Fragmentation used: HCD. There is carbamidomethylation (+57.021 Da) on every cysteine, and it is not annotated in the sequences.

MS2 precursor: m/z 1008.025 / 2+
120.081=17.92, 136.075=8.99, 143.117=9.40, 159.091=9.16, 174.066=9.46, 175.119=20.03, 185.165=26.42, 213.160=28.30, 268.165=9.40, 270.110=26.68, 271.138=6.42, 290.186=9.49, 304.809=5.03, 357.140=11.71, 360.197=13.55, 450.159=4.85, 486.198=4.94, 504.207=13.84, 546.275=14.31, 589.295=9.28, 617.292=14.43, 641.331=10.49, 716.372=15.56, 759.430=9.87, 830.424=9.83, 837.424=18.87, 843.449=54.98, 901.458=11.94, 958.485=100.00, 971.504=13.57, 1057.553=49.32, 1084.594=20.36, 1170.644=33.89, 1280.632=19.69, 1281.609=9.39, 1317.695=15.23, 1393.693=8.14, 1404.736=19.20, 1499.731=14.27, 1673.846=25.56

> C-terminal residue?
It is arginine (R).

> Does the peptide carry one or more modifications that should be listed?
None.

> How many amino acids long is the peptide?
Length: 19 residues.

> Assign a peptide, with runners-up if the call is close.
VLEPGDSFLVGANGIWGQR, 0.99

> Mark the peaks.
958.485 b9 | 1057.553 b10 | 1170.644 y11 | 213.160 b2 | 270.110 PGD internal | 185.165 a2 | 1673.846 y16 | 175.119 y1 | 1404.736 y13 | 837.424 y16^2 | 120.081 imm(F) | 716.372 y6 | 1317.695 y12 | 617.292 PGDSFL internal | 546.275 y4 | 504.207 PGDSF internal | 360.197 y3 | 901.458 y8 | 357.140 PGDS internal | 830.424 y7 | 159.091 imm(W)

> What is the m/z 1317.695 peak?
m/z 1317.695: y12, the last 12 residues (FLVGANGIWGQR), charge 1+.

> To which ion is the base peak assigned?
The peak at m/z 958.485 is b9: the first 9 residues (VLEPGDSFL), charge 1+.